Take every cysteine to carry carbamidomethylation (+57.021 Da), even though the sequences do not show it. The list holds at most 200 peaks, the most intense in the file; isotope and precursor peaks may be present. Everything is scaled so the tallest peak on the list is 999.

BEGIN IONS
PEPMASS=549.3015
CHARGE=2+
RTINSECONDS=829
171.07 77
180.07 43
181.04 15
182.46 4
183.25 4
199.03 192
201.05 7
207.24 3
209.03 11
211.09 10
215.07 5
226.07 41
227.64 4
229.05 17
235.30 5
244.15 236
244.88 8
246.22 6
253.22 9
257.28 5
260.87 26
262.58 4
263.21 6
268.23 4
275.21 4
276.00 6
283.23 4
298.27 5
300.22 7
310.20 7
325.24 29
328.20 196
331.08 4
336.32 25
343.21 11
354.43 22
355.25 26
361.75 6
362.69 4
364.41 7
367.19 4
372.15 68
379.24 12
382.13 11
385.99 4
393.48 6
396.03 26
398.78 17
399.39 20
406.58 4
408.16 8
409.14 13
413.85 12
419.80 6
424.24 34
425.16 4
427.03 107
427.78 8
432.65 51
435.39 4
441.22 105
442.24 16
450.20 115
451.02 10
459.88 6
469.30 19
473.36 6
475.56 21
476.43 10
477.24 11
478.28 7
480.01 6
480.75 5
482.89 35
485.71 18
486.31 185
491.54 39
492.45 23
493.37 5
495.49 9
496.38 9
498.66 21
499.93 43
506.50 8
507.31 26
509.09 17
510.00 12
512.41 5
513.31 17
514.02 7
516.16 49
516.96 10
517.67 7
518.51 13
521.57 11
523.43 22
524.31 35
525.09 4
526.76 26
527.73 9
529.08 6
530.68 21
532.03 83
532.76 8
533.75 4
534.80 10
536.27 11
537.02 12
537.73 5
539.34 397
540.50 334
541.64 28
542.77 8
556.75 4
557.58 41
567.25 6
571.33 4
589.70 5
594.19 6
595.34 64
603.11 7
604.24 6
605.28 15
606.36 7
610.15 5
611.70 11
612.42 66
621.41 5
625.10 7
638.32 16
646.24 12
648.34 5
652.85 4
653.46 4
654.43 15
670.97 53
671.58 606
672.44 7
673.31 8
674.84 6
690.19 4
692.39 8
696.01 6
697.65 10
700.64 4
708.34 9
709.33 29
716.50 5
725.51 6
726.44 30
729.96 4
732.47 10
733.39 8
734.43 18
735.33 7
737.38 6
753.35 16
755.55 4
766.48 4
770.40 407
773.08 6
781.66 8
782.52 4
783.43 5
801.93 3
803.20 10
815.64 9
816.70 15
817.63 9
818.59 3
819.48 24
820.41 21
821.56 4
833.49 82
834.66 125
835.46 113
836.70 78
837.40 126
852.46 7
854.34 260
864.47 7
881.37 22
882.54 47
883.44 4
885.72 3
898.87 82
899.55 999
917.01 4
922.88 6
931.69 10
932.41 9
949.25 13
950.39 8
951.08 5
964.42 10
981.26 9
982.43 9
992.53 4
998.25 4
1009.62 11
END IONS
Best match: VVEVNANQPK
Reliability: almost certain
Mods: none | Chemical formula: C47H80N14O16 | Theoretical neutral mass: 1096.5877 Da | Intensity explained: 57% | Backbone bonds with an ion: 7 of 9 | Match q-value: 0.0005 | Source protein: Sporulation and spore germination (CLNEO_15710, A0A136WER8) | Residues: 198-207 | Order not fixed by the main ion series: N5-A6, P9-K10
Ion assignments: 899.55 y8, 671.58 y6, 770.40 y7, 854.34 b8, 244.15 y2, 328.20 b3, 199.03 b2, 486.31 y4, 837.40 b8-NH3, 450.20 y8^2, 427.03 b4, 441.22 y8-H2O^2, 171.07 a2, 372.15 y3, 612.42 b6, 595.34 b6-NH3, 499.93 y9^2, 226.07 y2-H2O, 524.31 b5-NH3, 726.44 b7, 709.33 b7-NH3, 355.25 y3-NH3, 336.32 y6^2, 881.37 y8-H2O, 399.39 a4, 672.44 y6+i

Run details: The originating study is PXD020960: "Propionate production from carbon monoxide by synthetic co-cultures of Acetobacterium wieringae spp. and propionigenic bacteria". Organisms in this study: Acetobacterium wieringae and Anaerotignum neopropionicum DSM 3847. Sample details: strain: Acetobacterium wieringae strain JM + Anaerotignum neopropionicum DSM 3847; material: cell pellet; treatment: carbon monoxide with 20 mM acetate; medium: basal medium with 1 mM formate, 0.1 g/L yeast extract, 20 mM acetate, CO/N2/CO2 (50:30:20) headspace; time: day 15; extract: SDS lysate, in-gel trypsin digest; fraction: gel slice 3. Protein digestion was performed with trypsin. The peptide ions were fragmented by CID; the mass spectrometer was LTQ Orbitrap. Fragment tolerance: 0.5 m/z.